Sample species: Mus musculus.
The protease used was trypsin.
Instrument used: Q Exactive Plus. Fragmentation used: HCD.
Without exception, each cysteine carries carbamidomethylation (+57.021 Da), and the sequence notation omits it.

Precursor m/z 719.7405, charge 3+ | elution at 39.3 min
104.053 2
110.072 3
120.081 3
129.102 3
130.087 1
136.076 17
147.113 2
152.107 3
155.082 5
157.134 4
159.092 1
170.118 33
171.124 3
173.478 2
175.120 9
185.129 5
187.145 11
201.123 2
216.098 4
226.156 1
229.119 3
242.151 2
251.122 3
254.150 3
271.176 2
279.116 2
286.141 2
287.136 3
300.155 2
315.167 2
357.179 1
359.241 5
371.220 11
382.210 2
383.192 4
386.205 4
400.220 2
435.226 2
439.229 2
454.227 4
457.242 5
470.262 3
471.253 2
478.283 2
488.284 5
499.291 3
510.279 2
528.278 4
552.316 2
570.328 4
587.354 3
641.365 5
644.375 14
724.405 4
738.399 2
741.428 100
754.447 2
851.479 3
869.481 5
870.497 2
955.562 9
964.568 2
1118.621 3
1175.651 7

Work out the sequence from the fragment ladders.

Neutral mass 2156.200 Da (precursor m/z 719.7405, 3+).

Reading the y ions from the C-terminus, with water plus a proton (19.018) as the start:
y1 175.120: +156.102 = R
y3 359.241: +184.121 = tentatively A + L/I, order unknown
y4 488.284: +129.043 = E
y5 587.354: +99.070 = V
y6 644.375: +57.021 = G
y7 741.428: +97.053 = P
y(n) 955.562: +214.134 = tentatively L/I + T, order unknown
y(n) 1118.621: +163.059 = Y
y(n) 1175.651: +57.030 = G
Step from the last y ion to MH+: 981.56 = a stretch that the mass alone does not identify

From a start of one proton (1.007), the b ions read from the N-terminal end:
b2 185.129: +184.122 = tentatively A + L/I, order unknown
b4 400.220: +215.091 = tentatively N + T, or Q + S, order unknown
b5 499.291: +99.071 = V
b6 570.328: +71.037 = A
b7 641.365: +71.037 = A
b8 754.447: +113.082 = L/I
b9 869.481: +115.034 = D

Between the cleavages of b 869.481 and y 1175.651, by the precursor mass: 113.08 = L/I

Together the steps give [gap 184.122][gap 215.091]VAALDLGY[gap 214.134]PGVE[gap 184.121]R, with each open stretch written as its mass. L is written for L/I.

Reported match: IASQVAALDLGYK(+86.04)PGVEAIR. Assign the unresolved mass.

184.122 Da is IA, whose residues add up to 184.121.
215.091 Da is SQ, whose residues add up to 215.091.
214.134 Da is K(+86.04), whose residues add up to 214.132.
184.121 Da is AI, whose residues add up to 184.121.
Its calculated mass is 2156.184 Da, and the precursor gives 2156.200.

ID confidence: fairly confident
What each peak is: 175.120 y1 | 359.241 y3 | 488.284 y4 | 587.354 y5 | 644.375 y6 | 741.428 y7 | 371.220 y7^2 | 955.562 y8 | 478.283 y8^2 | 1118.621 y9 | 1175.651 y10 | 185.129 b2 | 400.220 b4 | 499.291 b5 | 570.328 b6 | 641.365 b7 | 754.447 b8 | 869.481 b9 | 271.176 y2-17 | 471.253 y4-17 | 724.405 y7-17 | 870.497 y16-18^2 | 254.150 b3-18 | 382.210 b4-18 | 383.192 b4-17 | 552.316 b6-18 | 157.134 a2 | 155.082 int(PG) | 201.123 int(LD-28) | 216.098 int(SQ) | 229.119 int(LD) | 242.151 int(VAA) | 286.141 int(DLG) | 287.136 int(ASQ) | 300.155 int(ALD) | 315.167 int(SQV) | 357.179 int(GVEA) | 386.205 int(ASQV) | 435.226 int(GYK(+86.04)) | 136.076 immonium Y